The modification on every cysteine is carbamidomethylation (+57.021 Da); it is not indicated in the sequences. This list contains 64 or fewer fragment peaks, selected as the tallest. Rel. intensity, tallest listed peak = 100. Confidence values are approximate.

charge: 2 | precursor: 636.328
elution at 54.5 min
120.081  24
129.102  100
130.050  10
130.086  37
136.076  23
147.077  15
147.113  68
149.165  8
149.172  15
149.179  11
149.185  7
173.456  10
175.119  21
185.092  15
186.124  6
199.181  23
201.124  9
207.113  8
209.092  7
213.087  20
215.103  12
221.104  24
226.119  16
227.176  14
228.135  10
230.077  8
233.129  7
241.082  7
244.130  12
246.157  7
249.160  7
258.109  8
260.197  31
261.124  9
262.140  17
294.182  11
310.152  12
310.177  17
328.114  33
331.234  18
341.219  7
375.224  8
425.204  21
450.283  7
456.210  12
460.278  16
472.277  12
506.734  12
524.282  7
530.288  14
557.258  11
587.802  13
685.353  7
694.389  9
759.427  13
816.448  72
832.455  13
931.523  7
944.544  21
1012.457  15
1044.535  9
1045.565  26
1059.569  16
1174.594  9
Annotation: 147.113 y1 +K, 260.197 y2 +L, 331.234 y3 +A, 460.278 y4 +E, 759.427 y7 +GLE, 816.448 y8 +G, 944.544 y9 +K, 1059.569 y10 +D, 530.288 y10++, 1174.594 y11 +D, 587.802 y11++, 213.087 b2 +PD, 328.114 b3 +D, 456.210 b4 +K, 1012.457 b10, 506.734 b10++, 129.102 y1-H2O, 130.086 y1-NH3, 185.092 a2, 186.124 internal-KG, 228.135 internal-GGL, 244.130 internal-DK
Proposed sequence: PDDKGGLEEALK [0.99]
Explained intensity: 52% | From protein: Electron transfer flavoprotein domain protein (etfB, D5RDU8) | Residues: 36-47 | Organism: Fusobacterium nucleatum | Observed mass: 1270.641 Da | Peptide ends: one end was not made by the enzyme

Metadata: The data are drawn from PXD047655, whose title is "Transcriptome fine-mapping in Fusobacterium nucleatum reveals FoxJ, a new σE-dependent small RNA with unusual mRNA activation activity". Biological source: Fusobacterium nucleatum subsp. nucleatum ATCC 23726. The sample: strain: ATCC 23726; material: cells; genome: NZ_CP028109.1. Enzyme used for proteolysis: trypsin. Mass spectrometer: Orbitrap Fusion. Fragmentation method: HCD.